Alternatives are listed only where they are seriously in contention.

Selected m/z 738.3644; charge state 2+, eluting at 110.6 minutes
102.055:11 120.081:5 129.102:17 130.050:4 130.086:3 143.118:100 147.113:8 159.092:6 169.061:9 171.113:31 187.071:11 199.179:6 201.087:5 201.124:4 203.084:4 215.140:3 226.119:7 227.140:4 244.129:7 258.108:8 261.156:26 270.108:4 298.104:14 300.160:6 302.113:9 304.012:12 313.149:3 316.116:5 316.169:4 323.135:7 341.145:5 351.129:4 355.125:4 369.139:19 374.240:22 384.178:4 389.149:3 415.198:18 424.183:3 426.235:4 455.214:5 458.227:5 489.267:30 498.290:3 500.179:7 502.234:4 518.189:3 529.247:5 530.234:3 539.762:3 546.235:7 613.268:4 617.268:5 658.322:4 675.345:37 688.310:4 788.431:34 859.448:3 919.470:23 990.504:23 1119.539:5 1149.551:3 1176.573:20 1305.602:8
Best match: GIEGEAMLWDLNK
Assignment confidence: near certain
Modified residues: none
Molecular formula: C65H102N16O21S
Matched intensity: 74%
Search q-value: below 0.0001
Protein match: cysteine desulfurase (nifS, A0AAI8QG93)
Species: Helicobacter cinaedi
Order not fixed by the main ion series: G1-I2, G4-E5
Peak assignments:
147.113: y1
261.156: y2
374.240: y3
489.267: y4
675.345: y5
788.431: y6
919.470: y7
990.504: y8
1176.573: y10
171.113: b2
129.102: y1-H2O
130.086: y1-NH3
244.129: y2-NH3
658.322: y5-NH3
143.118: a2
169.061: internal-EG-H2O
187.071: internal-EG
201.087: internal-EA
203.084: internal-AM
258.108: internal-GEA
298.104: internal-EGE-H2O
302.113: internal-WD
316.116: internal-EGE
316.169: internal-AML
389.149: internal-GEAM
415.198: internal-LWD
546.235: internal-MLWD
102.055: imm E
159.092: imm W

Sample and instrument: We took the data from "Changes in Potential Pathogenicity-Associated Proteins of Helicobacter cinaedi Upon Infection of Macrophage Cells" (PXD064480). Sample from Helicobacter cinaedi CCUG 18818 = ATCC BAA-847. Sample conditions: strain: ATCC BAA-847. The protein sample was treated with trypsin for digestion. Measured on Q Exactive HF.